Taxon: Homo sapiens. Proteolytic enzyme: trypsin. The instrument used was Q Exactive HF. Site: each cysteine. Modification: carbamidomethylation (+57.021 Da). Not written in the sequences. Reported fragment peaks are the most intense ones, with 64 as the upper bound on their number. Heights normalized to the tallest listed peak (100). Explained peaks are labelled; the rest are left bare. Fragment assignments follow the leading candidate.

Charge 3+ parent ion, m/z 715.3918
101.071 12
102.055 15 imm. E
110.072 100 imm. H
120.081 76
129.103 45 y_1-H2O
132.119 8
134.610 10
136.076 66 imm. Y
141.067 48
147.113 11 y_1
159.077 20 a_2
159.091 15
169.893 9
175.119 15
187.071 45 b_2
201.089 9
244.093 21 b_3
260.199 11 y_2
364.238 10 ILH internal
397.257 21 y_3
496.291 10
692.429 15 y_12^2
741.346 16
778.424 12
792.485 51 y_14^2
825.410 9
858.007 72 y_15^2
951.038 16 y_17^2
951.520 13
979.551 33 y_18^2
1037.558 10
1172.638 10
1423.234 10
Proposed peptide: ADGGEMTVIRSGIAYILHLK, fairly confident
Modifications: none; Mass error: +3.5 ppm; Intensity explained: 65%; Bonds covered: 8 of 19; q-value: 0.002; From protein: Low-density lipoprotein receptor-related protein 2 (LRP2, P98164); Position in protein: 942-961; Measured neutral mass: 2143.154 Da; Residues the ladder does not order: A1-D2, G4-E5, T7-V8, I9-L17